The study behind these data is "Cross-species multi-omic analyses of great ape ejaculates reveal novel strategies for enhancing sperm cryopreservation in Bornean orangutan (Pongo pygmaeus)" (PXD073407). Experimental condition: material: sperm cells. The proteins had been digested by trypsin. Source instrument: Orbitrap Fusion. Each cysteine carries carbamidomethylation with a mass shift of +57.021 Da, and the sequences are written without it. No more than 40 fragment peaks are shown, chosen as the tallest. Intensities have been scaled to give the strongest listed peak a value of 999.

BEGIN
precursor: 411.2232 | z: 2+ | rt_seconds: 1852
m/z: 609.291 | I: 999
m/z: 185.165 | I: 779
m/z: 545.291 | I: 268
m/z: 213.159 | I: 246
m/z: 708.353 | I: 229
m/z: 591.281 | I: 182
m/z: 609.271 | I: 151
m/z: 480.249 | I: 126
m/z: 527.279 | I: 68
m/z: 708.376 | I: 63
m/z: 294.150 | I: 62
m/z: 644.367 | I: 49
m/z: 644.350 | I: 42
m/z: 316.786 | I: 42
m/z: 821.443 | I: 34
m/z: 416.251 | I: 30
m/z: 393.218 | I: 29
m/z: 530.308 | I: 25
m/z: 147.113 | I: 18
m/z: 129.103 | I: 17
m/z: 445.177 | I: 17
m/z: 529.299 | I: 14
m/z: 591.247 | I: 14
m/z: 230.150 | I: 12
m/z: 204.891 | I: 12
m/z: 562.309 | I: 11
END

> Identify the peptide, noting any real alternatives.
LVESVM(ox)K
Confidence: secure

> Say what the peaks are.
147.113 [y1]; 294.150 [y2]; 393.218 [y3]; 480.249 [y4]; 609.291 [y5]; 708.353 [y6]; 213.159 [b2]; 129.103 [y1-H2O]; 230.150 [y2-CH4SO]; 416.251 [y4-CH4SO]; 545.291 [y5-CH4SO]; 591.281 [y5-H2O]; 185.165 [a2]; 821.443 [p]

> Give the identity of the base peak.
Ion: y5. m/z: 609.291. Corresponds to the last 5 residues (ESVMK), charge 1+.

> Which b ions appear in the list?
b2.

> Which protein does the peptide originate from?
AKAP4 isoform 1 (CK820_G0047716, A0A2J8JH75, Pan troglodytes), residues 700 to 706 (other genes whose proteins hold it: 1).